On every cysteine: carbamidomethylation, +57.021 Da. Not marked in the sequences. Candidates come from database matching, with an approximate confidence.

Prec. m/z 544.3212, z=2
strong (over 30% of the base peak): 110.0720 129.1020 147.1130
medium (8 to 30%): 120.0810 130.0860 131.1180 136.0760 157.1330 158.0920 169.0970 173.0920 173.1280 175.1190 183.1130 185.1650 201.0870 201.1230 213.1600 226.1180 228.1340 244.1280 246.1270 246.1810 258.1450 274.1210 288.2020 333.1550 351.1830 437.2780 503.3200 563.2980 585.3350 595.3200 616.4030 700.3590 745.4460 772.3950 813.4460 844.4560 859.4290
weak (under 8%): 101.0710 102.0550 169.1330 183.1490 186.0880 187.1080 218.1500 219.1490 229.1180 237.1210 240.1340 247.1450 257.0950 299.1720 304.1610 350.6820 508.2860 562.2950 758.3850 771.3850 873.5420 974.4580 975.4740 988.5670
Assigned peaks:
y1 +K: 147.1130
y2 +V: 246.1810
y5 +SGL: 503.3200
y6 +L: 616.4030
y7 +E: 745.4460
y8 +K: 873.5420
y8(2+): 437.2780
y9 +D: 988.5670
y1-H2O: 129.1020
y1-NH3: 130.0860
a2: 187.1080
immonium E: 102.0550
Proposed sequence: VDKELSGLVK - confident
Modifications: none; Molecular formula: C48H86N12O16; Theoretical neutral mass: 1086.6285 Da; Precursor error: -0.6 ppm; Share of listed intensity explained: 31%; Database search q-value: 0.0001

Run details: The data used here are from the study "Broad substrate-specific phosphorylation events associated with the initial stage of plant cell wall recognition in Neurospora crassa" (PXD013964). Origin (species): Neurospora crassa. Sample details: strain: FGSC 2489; genotype: wild type; medium: Vogel's salts, pre-grown on 2% sucrose; treatment: glucomannodextrins; dose: 2 mM; time: 2 minute. The proteins underwent trypsin digestion. The measurements were made on Q Exactive.